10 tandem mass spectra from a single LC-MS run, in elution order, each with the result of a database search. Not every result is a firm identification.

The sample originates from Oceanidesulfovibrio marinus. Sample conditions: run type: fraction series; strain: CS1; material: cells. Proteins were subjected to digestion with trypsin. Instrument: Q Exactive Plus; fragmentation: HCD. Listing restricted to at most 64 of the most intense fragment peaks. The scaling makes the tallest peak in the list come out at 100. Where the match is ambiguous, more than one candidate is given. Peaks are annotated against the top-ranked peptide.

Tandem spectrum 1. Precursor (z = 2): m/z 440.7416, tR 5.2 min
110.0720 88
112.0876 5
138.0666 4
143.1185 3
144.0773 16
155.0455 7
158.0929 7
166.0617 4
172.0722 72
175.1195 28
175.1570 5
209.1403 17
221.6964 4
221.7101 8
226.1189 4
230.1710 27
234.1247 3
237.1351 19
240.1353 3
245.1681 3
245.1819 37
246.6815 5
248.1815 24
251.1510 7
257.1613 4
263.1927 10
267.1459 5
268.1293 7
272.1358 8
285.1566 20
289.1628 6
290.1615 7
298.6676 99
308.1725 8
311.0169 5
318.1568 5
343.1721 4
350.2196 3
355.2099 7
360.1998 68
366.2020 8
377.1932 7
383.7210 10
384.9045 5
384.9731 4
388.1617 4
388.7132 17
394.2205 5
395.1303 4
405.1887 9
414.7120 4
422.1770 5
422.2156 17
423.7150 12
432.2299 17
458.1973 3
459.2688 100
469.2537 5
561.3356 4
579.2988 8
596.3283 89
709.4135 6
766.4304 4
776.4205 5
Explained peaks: 175.1195 (y1), 289.1628 (y2), 360.1998 (y3), 459.2688 (y4), 596.3283 (y5), 298.6676 (y5 2+), 709.4135 (y6), 355.2099 (y6 2+), 766.4304 (y7), 383.7210 (y7 2+), 172.0722 (b2), 285.1566 (b3), 422.2156 (b4), 158.0929 (y1-NH3), 272.1358 (y2-NH3), 343.1721 (y3-NH3), 579.2988 (y5-NH3), 155.0455 (b2-NH3), 267.1459 (b3-H2O), 268.1293 (b3-NH3), 405.1887 (b4-NH3), 144.0773 (a2), 257.1613 (a3), 394.2205 (a4), 432.2299 (p-NH3 2+), 209.1403 (int(HV-CO)), 237.1351 (int(HV)), 251.1510 (int(LH)), 308.1725 (int(GLH)), 350.2196 (int(LHV)), 110.0720 (imm H), 112.0876 (imm R-NH3)
Assignment: NGLHVANR
Reliability: secure, 99%
Cleavages seen: 7 of 7
Order taken from the database: none

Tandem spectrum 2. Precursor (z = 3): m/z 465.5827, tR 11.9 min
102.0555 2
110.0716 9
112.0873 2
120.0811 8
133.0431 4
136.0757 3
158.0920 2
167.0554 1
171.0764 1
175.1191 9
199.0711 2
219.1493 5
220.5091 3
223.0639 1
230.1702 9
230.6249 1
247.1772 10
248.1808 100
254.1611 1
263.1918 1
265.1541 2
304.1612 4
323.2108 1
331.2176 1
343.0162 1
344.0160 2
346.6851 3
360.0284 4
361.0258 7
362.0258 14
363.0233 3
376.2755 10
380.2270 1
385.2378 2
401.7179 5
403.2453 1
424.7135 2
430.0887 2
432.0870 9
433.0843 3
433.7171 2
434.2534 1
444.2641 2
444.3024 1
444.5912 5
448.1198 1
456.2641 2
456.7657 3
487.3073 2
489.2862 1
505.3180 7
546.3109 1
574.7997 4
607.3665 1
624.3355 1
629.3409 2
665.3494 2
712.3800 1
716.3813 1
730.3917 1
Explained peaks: 376.2755 (y1), 505.3180 (y2), 665.3494 (y3), 574.7997 (y7 2+), 624.3355 (y8 2+), 403.2453 (b3), 629.3409 (b5), 730.3917 (b6), 487.3073 (y2-H2O), 385.2378 (b3-H2O), 712.3800 (b6-H2O), 219.1493 (a2), 102.0555 (imm E), 112.0873 (imm R-NH3), 120.0811 (imm F), 133.0431 (imm C(cam)), 230.1702 (whole tag)
Assignment: FVRPETC(+57.02)EK(+229.16)
Reliability: probable, 95%
Cleavages seen: 7 of 8
Order taken from the database: P4-E5

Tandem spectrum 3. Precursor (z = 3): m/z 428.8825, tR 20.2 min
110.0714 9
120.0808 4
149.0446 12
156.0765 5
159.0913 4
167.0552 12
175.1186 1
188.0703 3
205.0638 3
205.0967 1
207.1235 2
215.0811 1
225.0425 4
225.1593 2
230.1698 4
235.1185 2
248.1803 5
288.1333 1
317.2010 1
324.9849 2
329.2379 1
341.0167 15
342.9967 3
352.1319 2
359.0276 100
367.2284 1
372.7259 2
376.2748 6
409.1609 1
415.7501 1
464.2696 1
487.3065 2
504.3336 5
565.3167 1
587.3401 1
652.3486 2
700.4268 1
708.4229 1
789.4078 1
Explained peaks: 205.0967 (y1), 317.2010 (b1), 464.2696 (b2), 565.3167 (b3), 652.3486 (b4), 789.4078 (b5), 110.0714 (imm H), 120.0808 (imm F), 159.0913 (imm W), 230.1698 (whole tag)
Assignment: (+229.16)-SFTSHPHGW
Reliability: probable, 85%
Cleavages seen: 6 of 8
Termini: one end was not made by the enzyme
Order taken from the database: P6-G8

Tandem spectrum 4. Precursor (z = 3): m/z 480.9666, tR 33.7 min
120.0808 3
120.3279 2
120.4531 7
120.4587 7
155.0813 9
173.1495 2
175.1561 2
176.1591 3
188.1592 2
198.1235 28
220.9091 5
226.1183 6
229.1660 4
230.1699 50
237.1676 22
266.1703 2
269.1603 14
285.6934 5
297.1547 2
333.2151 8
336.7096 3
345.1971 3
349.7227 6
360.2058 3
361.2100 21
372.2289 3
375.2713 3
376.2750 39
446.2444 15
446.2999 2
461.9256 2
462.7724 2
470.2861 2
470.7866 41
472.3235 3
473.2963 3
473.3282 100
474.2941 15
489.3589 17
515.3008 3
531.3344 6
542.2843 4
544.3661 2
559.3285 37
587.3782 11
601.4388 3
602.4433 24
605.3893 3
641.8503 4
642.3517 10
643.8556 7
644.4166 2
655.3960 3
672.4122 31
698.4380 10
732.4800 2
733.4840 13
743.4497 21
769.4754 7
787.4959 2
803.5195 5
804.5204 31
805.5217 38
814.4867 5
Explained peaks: 376.2750 (y1), 473.3282 (y2), 237.1676 (y2 2+), 544.3661 (y3), 698.4380 (y5), 349.7227 (y5 2+), 769.4754 (y6), 345.1971 (b1), 446.2444 (b2), 559.3285 (b3), 672.4122 (b4), 743.4497 (b5), 814.4867 (b6), 531.3344 (a3), 644.4166 (a4), 155.0813 (int(AT(-18.01))), 226.1183 (int(AAT(-18.01))), 297.1547 (int(AAT(-18.01)A)), 230.1699 (whole tag)
Assignment: (+229.16)-DTILAAT(-18.01)APK(+229.16)
Reliability: probable, 90%
Cleavages seen: 9 of 9
Order taken from the database: none

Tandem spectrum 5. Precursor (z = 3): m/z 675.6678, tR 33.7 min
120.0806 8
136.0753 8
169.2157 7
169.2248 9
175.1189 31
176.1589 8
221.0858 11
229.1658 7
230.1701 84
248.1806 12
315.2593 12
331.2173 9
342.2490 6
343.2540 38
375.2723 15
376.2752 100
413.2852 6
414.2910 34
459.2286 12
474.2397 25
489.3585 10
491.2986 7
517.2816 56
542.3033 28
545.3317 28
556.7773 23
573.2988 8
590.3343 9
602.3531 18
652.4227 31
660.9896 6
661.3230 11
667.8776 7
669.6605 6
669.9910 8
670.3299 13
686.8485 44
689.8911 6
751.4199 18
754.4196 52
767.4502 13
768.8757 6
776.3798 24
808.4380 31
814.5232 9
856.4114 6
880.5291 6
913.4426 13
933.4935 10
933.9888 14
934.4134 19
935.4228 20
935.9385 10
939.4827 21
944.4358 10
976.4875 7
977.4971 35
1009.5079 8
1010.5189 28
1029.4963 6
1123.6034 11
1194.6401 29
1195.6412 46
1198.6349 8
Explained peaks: nothing assigned
Assignment: no confident match

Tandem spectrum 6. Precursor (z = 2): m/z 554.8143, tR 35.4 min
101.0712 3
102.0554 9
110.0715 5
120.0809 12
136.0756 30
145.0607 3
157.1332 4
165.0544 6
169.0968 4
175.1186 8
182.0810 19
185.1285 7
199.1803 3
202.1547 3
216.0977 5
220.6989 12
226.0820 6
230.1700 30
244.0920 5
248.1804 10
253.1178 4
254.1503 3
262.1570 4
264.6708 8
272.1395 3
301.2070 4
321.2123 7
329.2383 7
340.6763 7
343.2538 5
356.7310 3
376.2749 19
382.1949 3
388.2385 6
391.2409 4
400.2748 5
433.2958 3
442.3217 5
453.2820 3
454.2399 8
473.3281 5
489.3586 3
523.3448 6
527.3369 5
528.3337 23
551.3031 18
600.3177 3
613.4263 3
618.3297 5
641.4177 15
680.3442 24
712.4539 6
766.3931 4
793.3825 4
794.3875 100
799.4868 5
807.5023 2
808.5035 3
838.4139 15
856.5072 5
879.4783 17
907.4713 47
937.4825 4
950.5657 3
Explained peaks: 182.0810 (y1), 253.1178 (y2), 400.2748 (b2), 528.3337 (b3), 641.4177 (b4), 712.4539 (b5), 799.4868 (b6), 856.5072 (b7), 613.4263 (a4), 101.0712 (imm Q), 136.0756 (imm Y), 230.1700 (whole tag)
Assignment: (+229.16)-GIQIASGAY
Reliability: secure, 98%
Cleavages seen: 7 of 8
Termini: one end was not made by the enzyme
Order taken from the database: G1-I2

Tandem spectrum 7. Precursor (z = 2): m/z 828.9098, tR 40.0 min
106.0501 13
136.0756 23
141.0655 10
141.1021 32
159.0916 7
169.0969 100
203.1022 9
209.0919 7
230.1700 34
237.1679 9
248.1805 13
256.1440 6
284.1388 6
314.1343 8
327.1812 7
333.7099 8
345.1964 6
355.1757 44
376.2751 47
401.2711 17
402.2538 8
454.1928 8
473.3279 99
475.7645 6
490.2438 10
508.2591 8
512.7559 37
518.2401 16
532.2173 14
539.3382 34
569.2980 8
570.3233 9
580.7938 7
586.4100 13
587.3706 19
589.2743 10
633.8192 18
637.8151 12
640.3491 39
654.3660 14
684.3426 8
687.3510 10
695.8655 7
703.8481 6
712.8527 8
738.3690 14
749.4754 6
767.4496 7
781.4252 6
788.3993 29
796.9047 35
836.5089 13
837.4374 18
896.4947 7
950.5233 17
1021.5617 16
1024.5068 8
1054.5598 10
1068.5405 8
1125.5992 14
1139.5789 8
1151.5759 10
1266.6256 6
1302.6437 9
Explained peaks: 106.0501 (y1), 203.1022 (y2), 508.2591 (b2), 738.3690 (b4), 837.4374 (b5), 950.5233 (b6), 1021.5617 (b7), 314.1343 (y3-NH3), 490.2438 (b2-H2O), 136.0756 (imm Y), 230.1700 (whole tag)
Assignment: (+229.16)-YDMVVLATGM(+15.99)QPS
Reliability: favoured, 70%

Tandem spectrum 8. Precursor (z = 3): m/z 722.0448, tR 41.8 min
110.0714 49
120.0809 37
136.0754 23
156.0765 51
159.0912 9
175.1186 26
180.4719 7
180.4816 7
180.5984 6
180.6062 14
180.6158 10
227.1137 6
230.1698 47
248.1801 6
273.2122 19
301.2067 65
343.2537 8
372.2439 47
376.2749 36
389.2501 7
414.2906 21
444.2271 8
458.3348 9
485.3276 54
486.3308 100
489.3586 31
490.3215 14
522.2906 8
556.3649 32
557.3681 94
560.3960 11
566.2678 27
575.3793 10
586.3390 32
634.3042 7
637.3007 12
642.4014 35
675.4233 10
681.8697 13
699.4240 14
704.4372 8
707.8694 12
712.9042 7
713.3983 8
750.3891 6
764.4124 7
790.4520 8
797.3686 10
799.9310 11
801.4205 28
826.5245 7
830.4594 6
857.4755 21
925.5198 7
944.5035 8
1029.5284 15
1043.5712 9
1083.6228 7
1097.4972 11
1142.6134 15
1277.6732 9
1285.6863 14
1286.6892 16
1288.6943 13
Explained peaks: 156.0765 (y1), 227.1137 (y2), 566.2678 (y6), 637.3007 (y7), 750.3891 (y8), 444.2271 (y9 2+), 343.2537 (b1), 490.3215 (b2), 830.4594 (b6), 944.5035 (b7), 1043.5712 (b8), 1277.6732 (b10), 707.8694 (b11 2+), 764.4124 (b12 2+), 799.9310 (b13 2+), 110.0714 (imm H), 120.0809 (imm F), 136.0754 (imm Y), 230.1698 (whole tag)
Assignment: (+229.16)-LFPAGDNVYAHLAPGQGAH
Reliability: secure, 99%
Cleavages seen: 11 of 18
Termini: one end was not made by the enzyme
Order taken from the database: P3-D6, Y9-A10, P14-G17

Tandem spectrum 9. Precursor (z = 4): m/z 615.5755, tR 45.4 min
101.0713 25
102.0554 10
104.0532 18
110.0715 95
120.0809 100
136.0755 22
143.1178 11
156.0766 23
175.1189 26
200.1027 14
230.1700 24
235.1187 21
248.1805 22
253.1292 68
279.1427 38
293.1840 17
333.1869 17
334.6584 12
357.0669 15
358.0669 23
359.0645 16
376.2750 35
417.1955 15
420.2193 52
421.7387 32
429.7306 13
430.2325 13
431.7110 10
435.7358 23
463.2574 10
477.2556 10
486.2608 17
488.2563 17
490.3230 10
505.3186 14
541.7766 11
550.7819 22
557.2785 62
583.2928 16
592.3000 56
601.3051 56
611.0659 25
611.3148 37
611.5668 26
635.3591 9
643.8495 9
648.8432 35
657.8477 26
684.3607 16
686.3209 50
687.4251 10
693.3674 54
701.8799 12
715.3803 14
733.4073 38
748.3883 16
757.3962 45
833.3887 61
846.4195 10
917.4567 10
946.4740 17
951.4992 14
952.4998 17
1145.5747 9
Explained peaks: 175.1189 (y1), 333.1869 (y3), 420.2193 (y4), 557.2785 (y5), 279.1427 (y5 2+), 686.3209 (y6), 833.3887 (y7), 417.1955 (y7 2+), 946.4740 (y8), 1145.5747 (y10), 490.3230 (b2), 733.4073 (b4), 435.7358 (b5 2+), 486.2608 (b6 2+), 550.7819 (b7 2+), 601.3051 (b8 2+), 657.8477 (b9 2+), 693.3674 (b10 2+), 757.3962 (b11 2+), 334.6584 (y6-H2O 2+), 477.2556 (b6-H2O 2+), 541.7766 (b7-H2O 2+), 592.3000 (b8-H2O 2+), 648.8432 (b9-H2O 2+), 684.3607 (b10-H2O 2+), 748.3883 (b11-H2O 2+), 611.0659 (p-H2O 4+), 611.3148 (p-NH3 4+), 200.1027 (int(AQ)), 101.0713 (imm Q), 102.0554 (imm E), 110.0715 (imm H), 120.0809 (imm F), 230.1700 (whole tag), 611.5668 (p-NH3 4+ isotope)
Assignment: (+229.16)-FLQDHTETIAQIFEHSGTR
Reliability: probable, 90%
Cleavages seen: 15 of 18
Order taken from the database: F1-L2, Q3-D4, G17-T18

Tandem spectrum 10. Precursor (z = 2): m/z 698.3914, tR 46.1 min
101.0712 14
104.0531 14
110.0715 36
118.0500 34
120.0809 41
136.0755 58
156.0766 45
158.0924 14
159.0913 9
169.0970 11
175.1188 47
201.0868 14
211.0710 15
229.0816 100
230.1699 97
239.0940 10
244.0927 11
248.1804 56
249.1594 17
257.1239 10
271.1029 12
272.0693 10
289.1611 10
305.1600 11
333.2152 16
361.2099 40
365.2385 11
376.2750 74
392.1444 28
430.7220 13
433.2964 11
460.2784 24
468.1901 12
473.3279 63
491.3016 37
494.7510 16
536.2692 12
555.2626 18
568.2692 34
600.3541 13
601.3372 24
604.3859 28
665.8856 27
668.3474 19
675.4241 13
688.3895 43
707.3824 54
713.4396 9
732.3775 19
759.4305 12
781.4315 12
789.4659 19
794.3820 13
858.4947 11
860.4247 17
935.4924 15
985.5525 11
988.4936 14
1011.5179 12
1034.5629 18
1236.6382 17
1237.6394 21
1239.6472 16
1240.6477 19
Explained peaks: 175.1188 (y1), 707.3824 (y7), 935.4924 (y9), 1034.5629 (y10), 361.2099 (b1), 460.2784 (b2), 688.3895 (b4), 759.4305 (b5), 858.4947 (b6), 158.0924 (y1-NH3), 305.1600 (y2-NH3), 333.2152 (a1), 104.0531 (imm M), 120.0809 (imm F), 230.1699 (whole tag)
Assignment: (+229.16)-MVLDAVGASFR as its M+1 isotope
Reliability: secure, 99%
Cleavages seen: 6 of 10
Order taken from the database: L3-D4, G7-F10